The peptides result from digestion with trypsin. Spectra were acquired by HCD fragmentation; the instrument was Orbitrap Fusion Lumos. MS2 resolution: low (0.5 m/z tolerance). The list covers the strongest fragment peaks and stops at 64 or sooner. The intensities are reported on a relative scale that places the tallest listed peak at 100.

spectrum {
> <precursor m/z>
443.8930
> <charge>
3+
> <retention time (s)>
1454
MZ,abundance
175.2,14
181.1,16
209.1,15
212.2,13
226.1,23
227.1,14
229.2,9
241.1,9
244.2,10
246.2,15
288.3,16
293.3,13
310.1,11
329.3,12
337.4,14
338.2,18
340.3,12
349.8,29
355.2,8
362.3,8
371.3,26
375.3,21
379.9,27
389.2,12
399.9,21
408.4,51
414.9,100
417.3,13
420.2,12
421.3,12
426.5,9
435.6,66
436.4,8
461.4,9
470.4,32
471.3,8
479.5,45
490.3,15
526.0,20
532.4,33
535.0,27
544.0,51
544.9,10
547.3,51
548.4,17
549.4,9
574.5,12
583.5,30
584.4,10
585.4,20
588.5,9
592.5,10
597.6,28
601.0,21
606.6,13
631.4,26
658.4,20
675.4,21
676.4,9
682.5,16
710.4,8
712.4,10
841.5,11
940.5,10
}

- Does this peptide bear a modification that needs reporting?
  None.

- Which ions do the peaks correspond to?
  b2-H2O (226.1); y2-NH3 (229.2); b2 (244.2); y2 (246.2); y5++ (293.3); b3-H2O (355.2); y6++ (371.3); y7++ (414.9); y8-H2O++ or y4-H2O (470.4); y8++ (479.5); y9++ (544.0); b10-H2O++ (583.5); y5 (585.4); y10++ (601.0)

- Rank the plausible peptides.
  ENEESRPELVK
Confidence: 0.99
Runners-up: -

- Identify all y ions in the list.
  y2, y5, y6, y7, y8, y9 and y10.

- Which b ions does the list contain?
  b2.

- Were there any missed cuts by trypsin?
  None present.